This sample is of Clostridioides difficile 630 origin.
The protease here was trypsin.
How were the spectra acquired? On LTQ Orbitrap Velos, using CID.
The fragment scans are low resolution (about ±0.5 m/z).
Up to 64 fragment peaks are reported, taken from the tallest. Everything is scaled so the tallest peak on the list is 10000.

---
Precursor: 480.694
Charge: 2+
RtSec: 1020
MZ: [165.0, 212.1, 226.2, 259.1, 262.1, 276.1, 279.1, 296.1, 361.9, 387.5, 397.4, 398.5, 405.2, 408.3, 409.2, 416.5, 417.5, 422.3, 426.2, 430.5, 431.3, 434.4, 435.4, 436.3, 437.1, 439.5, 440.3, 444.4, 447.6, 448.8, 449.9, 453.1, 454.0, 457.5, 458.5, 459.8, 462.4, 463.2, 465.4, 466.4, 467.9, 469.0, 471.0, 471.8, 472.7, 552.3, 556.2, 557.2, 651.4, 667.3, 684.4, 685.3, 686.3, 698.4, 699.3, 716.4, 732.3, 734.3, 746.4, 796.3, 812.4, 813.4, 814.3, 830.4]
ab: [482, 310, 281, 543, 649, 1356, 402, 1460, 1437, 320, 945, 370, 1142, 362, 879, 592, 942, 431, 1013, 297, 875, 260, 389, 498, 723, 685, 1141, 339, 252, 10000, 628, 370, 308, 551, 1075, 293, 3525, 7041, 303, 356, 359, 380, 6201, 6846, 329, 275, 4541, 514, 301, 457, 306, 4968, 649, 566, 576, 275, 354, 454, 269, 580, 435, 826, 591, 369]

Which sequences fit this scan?
M(ox)QEFM(ox)DK
Probability: 99%

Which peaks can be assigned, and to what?
y2 262.1, y3 409.2, y4 556.2, y5 685.3, y6 813.4, b2 276.1, b3 405.2, b4 552.3, b5 699.3, b6 814.3, y5-H2O 667.3, b2-NH3 259.1, p-H2O++ 471.8, y4 iso1 557.2, y5 iso1 686.3

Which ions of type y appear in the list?
y2, y3, y4, y5 and y6.

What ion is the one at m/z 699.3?
You are looking at b5 at m/z 699.3, which corresponds to the first 5 residues (MQEFM), charge 1+.